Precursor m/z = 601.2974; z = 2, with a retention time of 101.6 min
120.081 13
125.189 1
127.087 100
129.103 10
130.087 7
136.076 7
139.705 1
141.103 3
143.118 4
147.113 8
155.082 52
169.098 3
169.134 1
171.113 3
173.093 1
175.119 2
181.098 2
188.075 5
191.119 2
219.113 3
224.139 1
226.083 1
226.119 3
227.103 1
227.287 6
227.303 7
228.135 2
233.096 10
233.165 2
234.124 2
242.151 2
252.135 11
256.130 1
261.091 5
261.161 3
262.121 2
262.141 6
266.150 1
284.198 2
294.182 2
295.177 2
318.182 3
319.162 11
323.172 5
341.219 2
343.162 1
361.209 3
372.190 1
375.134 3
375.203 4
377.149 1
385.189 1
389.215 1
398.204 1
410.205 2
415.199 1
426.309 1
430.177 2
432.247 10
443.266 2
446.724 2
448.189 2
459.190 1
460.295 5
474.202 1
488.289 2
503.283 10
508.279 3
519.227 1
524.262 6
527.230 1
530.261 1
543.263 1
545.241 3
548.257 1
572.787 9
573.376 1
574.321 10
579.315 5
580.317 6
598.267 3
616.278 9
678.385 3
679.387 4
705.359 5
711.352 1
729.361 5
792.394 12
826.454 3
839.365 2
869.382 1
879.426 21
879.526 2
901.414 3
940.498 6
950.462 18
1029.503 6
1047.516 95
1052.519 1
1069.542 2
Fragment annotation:
| m/z | ion |
|---|---|
| 147.11 | y1 +K |
| 262.14 | y2 +D |
| 319.16 | y3 +G |
| 432.25 | y4 +L |
| 503.28 | y5 +A |
| 574.32 | y6 +A |
| 705.36 | y7 +M |
| 792.39 | y8 +S |
| 879.43 | y9 +S |
| 950.46 | y10 +A |
| 1047.52 | y11 +P |
| 524.26 | y11^2 |
| 572.79 | y12^2 +P |
| 155.08 | b2 +GP |
| 252.14 | b3 +P |
| 323.17 | b4 +A |
| 410.21 | b5 +S |
| 129.10 | y1-H2O |
| 130.09 | y1-NH3 |
| 1029.50 | y11-H2O |
| 234.12 | b3-H2O |
| 127.09 | a2 |
| 224.14 | a3 |
| 295.18 | a4 |
| 141.10 | PA-CO internal |
| 143.12 | LG-CO internal |
| 169.10 | PA internal |
| 171.11 | LG internal |
| 242.15 | ALG internal |
| 256.13 | PAS internal |
| 266.15 | PPA internal |
| 343.16 | PASS internal |
| 377.15 | ASSM internal |
| 474.20 | PASSM internal |
| 545.24 | PASSMA internal |
Assignment: GPPASSMAALGDK
Reliability: confident
Mods: none
Chemical formula: C50H84N14O18S
Calculated mass: 1200.5809 Da
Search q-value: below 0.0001
Precursor neutral mass: 1200.580 Da
Termini: one end was not made by the enzyme
Order taken from the database: none

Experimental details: This sample is of Arabidopsis thaliana origin. Experimental condition: strain: Col-0; material: seedlings, 7-day-old; extract: streptavidin pull-down of biotinylated proteins, on-bead trypsin digest. Proteins were cut into peptides with trypsin. These are HCD spectra acquired on Orbitrap Exploris 480.